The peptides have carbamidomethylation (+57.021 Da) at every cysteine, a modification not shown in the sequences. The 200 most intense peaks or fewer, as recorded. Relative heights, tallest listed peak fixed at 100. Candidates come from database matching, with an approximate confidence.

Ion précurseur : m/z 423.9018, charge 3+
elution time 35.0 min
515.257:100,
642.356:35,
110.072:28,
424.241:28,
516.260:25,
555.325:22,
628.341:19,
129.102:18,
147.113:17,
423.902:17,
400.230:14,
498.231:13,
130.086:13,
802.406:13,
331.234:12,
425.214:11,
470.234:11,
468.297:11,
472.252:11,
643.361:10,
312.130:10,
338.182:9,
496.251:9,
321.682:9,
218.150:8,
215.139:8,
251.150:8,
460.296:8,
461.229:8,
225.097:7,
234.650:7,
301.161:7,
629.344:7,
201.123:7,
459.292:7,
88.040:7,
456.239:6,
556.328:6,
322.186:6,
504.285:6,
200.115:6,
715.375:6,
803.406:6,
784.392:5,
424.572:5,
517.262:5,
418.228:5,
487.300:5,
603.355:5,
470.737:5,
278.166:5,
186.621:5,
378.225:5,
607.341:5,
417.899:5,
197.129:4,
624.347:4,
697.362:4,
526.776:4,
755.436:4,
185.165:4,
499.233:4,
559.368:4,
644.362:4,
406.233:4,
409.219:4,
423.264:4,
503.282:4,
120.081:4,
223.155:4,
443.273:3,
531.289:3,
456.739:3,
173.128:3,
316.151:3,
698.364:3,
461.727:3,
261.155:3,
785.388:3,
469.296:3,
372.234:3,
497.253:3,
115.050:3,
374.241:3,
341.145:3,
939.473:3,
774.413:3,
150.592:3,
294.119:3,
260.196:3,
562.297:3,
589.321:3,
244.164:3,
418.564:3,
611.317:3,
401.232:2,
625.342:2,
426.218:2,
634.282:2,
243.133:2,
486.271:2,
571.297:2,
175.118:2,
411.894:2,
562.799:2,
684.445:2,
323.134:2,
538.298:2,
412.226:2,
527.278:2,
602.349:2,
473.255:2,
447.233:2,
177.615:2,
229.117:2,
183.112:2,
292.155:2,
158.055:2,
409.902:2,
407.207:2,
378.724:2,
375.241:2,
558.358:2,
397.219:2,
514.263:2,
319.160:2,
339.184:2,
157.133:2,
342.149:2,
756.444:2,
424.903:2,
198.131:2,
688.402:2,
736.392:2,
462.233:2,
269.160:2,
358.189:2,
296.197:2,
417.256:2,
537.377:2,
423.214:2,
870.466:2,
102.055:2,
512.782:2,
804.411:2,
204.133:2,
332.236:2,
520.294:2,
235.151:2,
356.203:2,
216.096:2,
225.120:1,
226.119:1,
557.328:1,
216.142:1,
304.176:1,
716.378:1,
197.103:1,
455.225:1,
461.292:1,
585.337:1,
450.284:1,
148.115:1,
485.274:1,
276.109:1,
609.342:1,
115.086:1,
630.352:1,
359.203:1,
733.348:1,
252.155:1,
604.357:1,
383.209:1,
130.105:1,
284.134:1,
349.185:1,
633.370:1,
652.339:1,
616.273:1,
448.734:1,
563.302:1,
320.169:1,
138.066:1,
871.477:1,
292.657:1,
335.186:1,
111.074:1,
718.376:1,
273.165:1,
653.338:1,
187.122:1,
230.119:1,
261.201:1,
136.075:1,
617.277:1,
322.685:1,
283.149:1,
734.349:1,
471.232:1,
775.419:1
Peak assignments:
y1 147.113
y2 218.150
y3 331.234
y4 468.297
y4++ 234.650
y5 555.325
y5++ 278.166
y6 642.356
y6++ 321.682
y7 755.436
y7++ 378.225
y8 870.466
y9++ 485.274
b1 200.115
b2 301.161
b3 400.230
b4 515.257
b5 628.341
b6 715.375
b6++ 358.189
b7 802.406
b8 939.473
b8++ 470.234
b9++ 526.776
b10++ 562.297
y1-H2O 129.102
y1-NH3 130.086
y2-NH3 201.123
y4-H2O 450.284
y5-NH3 538.298
y5-H2O++ 269.160
y6-H2O 624.347
b2-H2O 283.149
b2-NH3 284.134
b4-NH3 498.231
b5-NH3 611.317
b6-H2O 697.362
b6-H2O++ 349.185
b7-H2O 784.392
b8-H2O++ 461.229
a2 273.165
a3 372.234
a7 774.413
p-H2O+++ 417.899
p-NH3+++ 418.228
p+++ 423.902
internal-SH-CO 197.103
internal-HL-CO 223.155
internal-SH 225.097
internal-DL 229.117
internal-HL 251.150
internal-SSH-H2O 294.119
internal-SSH 312.130
internal-TVD 316.151
internal-SHL-H2O 320.169
internal-HLA 322.186
internal-SHL 338.182
internal-SHLA 409.219
internal-LSSH 425.214
immonium D 88.040
immonium H 110.072
immonium H M+1 111.074
y1-H2O M+1 130.105
y1 M+1 148.115
internal-DL M+1 230.119
y4++ M+1 235.151
internal-HL M+1 252.155
y3 M+1 332.236
internal-SHL M+1 339.184
y7++ M+1 378.724
b3 M+1 401.232
p-NH3+++ M+1 418.564
internal-LSSH M+1 426.218
b8-H2O++ M+1 461.727
b8-H2O++ M+2 462.233
y4 M+1 469.296
b8++ M+1 470.737
b4-NH3 M+1 499.233
b4 M+1 516.260
b4 M+2 517.262
b9++ M+1 527.278
y5 M+1 556.328
y5 M+2 557.328
b10++ M+1 562.799
b10++ M+2 563.302
b5 M+1 629.344
b5 M+2 630.352
y6 M+1 643.361
y6 M+2 644.362
b6-H2O M+1 698.364
b6 M+1 716.378
y7 M+1 756.444
a7 M+1 775.419
b7 M+1 803.406
b7 M+2 804.411
y8 M+1 871.477
Candidates:
  [Carbamyl]-RTVDLSSHLAK: confident, 99%
Theoretical neutral mass: 1268.6837 Da
Explained intensity: 70%
Backbone bonds with an ion: 10 of 10
Protein match: Dolichyl-diphosphooligosaccharide--protein glycosyltransferase subunit 1 (RPN1, P04843)
Residues the ladder does not order: none

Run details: Species sampled: Homo sapiens. The digesting enzyme was trypsin. Tandem mass spectra were obtained by HCD.